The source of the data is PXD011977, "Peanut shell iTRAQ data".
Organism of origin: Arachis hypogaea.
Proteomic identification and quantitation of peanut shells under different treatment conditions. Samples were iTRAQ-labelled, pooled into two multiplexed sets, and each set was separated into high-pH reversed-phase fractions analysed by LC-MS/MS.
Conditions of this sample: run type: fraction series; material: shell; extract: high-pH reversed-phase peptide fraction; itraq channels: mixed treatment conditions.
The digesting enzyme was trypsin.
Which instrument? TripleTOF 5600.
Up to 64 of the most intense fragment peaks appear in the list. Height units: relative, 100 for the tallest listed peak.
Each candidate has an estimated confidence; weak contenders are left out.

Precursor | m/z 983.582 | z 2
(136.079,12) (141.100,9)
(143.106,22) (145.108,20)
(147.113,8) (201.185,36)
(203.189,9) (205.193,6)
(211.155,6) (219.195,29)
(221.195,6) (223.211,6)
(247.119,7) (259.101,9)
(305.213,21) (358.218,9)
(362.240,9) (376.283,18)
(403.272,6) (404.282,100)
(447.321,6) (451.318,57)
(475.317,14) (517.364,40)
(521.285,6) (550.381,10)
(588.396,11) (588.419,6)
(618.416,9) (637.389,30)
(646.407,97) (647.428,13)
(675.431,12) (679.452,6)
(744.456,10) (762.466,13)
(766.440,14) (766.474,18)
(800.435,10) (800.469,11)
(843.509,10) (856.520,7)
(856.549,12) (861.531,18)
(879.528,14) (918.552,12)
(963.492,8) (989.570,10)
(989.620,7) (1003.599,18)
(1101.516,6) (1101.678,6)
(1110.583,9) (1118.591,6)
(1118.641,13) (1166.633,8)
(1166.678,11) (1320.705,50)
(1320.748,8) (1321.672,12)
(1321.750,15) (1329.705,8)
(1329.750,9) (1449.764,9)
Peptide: (+304.21)-VLEPLFYYWK(+304.21)
Confidence: near certain
PTMs: an iTRAQ 8-plex tag on the N-terminus and an iTRAQ 8-plex tag on K10; Formula: C85[13C]14H144N18[15N]2O21; Intensity explained: 45%; Bonds covered: 8 of 9; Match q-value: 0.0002; Source protein: Sulfite reductase [ferredoxin], chloroplastic (Ahy_B03g067018, A0A445A5G2); Protein positions: 595-604; Species: Arachis hypogaea; Stretches of unproven order: P4-L5
Interpreted peaks: {"whole tag": 305.213, "a1+": 376.283, "b1+": 404.282, "y1+": 451.318, "b2+": 517.364, "a3+": 618.416, "y2+": 637.389, "b3+": 646.407, "y3+": 800.469, "b5+": 856.549, "b6+": 1003.599, "y5+": 1110.583, "b7+": 1166.678, "y7+": 1320.748, "b8+": 1329.750, "y8+": 1449.764}